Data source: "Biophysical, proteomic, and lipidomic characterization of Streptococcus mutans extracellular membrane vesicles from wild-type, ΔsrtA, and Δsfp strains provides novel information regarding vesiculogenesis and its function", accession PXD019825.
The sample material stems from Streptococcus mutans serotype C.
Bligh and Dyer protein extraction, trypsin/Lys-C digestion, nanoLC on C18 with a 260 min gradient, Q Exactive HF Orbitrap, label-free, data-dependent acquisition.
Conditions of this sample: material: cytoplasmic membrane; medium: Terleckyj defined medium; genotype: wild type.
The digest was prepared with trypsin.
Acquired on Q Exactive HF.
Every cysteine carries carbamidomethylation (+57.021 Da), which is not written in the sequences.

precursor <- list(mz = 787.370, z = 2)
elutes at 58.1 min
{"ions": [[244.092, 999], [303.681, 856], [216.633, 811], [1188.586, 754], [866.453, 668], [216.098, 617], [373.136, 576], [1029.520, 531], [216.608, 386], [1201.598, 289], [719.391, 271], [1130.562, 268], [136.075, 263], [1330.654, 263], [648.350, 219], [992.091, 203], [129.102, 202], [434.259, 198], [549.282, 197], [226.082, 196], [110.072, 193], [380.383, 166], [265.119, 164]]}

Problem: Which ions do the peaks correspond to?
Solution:
434.26 y4
549.28 y5 +D
648.35 y6 +V
719.39 y7 +A
866.45 y8 +F
1029.52 y9 +Y
1130.56 y10 +T
1201.60 y11 +A
1330.65 y12 +E
244.09 b2 +NE
373.14 b3 +E
129.10 y1-H2O
226.08 b2-H2O
216.10 a2
265.12 int TY
136.08 Y immonium

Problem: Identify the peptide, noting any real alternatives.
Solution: NEEATYFAVDSTVK
P(correct): 0.99

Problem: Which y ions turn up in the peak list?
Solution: y4, y5, y6, y7, y8, y9, y10, y11 and y12.